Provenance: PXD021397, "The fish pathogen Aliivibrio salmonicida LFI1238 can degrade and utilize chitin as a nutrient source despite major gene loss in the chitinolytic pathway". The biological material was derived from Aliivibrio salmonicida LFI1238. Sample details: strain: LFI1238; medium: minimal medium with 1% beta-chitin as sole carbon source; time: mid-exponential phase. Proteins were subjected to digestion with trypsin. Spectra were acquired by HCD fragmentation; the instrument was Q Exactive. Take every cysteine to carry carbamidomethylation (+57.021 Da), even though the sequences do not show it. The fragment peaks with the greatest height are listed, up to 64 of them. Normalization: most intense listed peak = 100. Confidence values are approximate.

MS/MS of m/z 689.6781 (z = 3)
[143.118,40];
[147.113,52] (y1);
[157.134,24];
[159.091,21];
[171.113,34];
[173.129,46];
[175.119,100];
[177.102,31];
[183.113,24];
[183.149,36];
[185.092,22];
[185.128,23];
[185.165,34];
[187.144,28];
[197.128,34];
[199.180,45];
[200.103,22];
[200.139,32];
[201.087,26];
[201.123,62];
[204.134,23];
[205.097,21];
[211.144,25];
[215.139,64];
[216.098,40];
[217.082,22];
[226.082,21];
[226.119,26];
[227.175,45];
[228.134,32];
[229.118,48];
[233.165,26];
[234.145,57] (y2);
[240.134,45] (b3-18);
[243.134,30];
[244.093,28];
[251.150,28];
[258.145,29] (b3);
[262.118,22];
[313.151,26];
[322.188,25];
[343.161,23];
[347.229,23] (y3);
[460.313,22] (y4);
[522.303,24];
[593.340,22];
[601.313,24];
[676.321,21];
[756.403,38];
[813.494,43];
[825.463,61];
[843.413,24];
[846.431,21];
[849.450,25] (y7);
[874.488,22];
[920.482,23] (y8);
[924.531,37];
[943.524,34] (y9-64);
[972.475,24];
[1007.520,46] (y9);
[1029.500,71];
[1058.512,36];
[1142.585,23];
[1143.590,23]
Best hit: GSLDDPSQFLSAM[+15.9949]NQLLSK
Certainty: 0.90
PTMs: oxidation on M13 | Molecular formula: C88H143N23O32S | Mass error: +6.5 ppm | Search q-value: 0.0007 | Protein match: Chaperone protein HtpG (htpG, B6EHJ9) | Taxon: Aliivibrio salmonicida | Precursor neutral mass: 2066.012 Da | Residues the ladder does not order: G1-L3, D4-L10, M13-Q15